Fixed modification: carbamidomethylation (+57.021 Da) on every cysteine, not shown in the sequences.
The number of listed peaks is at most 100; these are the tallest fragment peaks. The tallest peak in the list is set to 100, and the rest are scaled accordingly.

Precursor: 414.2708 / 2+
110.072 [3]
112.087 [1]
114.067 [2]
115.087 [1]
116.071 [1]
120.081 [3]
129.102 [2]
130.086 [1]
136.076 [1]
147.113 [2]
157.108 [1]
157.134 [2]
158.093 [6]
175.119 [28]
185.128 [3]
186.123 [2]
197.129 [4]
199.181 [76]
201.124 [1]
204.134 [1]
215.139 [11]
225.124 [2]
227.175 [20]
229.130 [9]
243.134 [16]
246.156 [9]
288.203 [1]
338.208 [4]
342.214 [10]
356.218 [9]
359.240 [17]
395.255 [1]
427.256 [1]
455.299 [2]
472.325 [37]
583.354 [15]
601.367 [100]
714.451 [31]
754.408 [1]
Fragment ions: 175.119 (y1) | 246.156 (y2) | 359.240 (y3) | 472.325 (y4) | 601.367 (y5) | 714.451 (y6) | 227.175 (b2) | 356.218 (b3) | 157.108 (y1-H2O) | 158.093 (y1-NH3) | 229.130 (y2-NH3) | 342.214 (y3-NH3) | 455.299 (y4-NH3) | 583.354 (y5-H2O) | 338.208 (b3-H2O) | 199.181 (a2) | 157.134 (internal LA-CO) | 185.128 (internal LA) | 215.139 (internal LE-CO) | 225.124 (internal LE-H2O) | 243.134 (internal LE) | 427.256 (internal EILA) | 112.087 (imm. R-NH3)
Putative peptide: LLEILAR, 99%
Modified residues: none
Molecular formula: C38H70N10O10
Explained intensity: 93%
Backbone bonds with an ion: 6 of 6
Protein match: Glucosamine-6-phosphate isomerase (LOC118271259, A0A9R0EM40)
Protein positions: 265-271
Order not shown by the fragments: none

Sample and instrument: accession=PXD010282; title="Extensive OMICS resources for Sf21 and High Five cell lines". The study covers Spodoptera frugiperda and Trichoplusia ni. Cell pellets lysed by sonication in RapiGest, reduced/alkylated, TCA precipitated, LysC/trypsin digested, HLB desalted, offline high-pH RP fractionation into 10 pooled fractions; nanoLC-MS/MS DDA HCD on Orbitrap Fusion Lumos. The sample: strain: Sf21; material: cells; extract: tryptic peptides, high pH reversed-phase prefractionated; method: MaxQuant Andromeda peak list, HCD FTMS. Digest: trypsin. Peaks come from MaxQuant's processed lists, in which most multiply charged fragments are given as 1+.